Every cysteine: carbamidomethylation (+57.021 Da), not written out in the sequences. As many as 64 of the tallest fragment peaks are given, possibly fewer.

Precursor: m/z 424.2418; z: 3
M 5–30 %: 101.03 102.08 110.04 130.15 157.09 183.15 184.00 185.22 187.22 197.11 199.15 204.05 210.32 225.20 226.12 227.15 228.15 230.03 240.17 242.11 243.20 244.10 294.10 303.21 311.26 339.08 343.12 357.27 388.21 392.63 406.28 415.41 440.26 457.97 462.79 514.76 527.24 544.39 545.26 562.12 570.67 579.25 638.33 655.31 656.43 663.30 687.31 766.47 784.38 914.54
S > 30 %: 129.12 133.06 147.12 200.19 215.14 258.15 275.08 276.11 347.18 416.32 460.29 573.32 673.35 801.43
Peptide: ELLELGRNQAK (very strong)
Modifications: none; Elemental formula: C54H95N17O18; Calculated mass: 1269.7041 Da; Matched intensity: 30%; Cleavages seen: 6 of 10; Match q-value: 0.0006; Observed mass: 1269.704 Da; Order taken from the database: E1-L2, L3-L5, N8-Q9
Marked peaks: 147.12 y1 | 460.29 y4 | 673.35 y6 | 514.76 y9^2+ | 243.20 b2 | 655.31 b6 | 406.28 b7^2+ | 527.24 b9^2+ | 129.12 y1-18 | 200.19 y2-18 | 102.08 a1 | 215.14 a2 | 225.20 b2-18 or y6^3+ | 656.43 b6 isotope

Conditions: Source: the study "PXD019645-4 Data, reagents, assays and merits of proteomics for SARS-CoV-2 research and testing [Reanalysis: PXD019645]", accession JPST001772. Digestion protease: trypsin. The mass spectrometer was Orbitrap Fusion Lumos. MS2 resolution: low (0.5 m/z tolerance).